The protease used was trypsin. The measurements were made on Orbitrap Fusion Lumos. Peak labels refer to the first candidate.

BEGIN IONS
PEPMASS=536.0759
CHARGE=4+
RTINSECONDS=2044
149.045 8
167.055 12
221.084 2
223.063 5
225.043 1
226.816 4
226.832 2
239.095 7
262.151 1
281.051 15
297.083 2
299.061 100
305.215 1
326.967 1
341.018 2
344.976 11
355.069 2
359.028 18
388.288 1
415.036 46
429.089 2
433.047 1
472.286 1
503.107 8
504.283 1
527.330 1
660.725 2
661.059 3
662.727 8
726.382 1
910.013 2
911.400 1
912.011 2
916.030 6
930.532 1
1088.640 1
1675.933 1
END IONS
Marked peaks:
ion	m/z
y2	262.151
whole tag	305.215
b5++	527.330
y7	1088.640
Proposed peptides: {"(tmtpro)-SASAK(tmtpro)PAEK(tmtpro)PSR": "60%"}
Observed mass: 2140.274 Da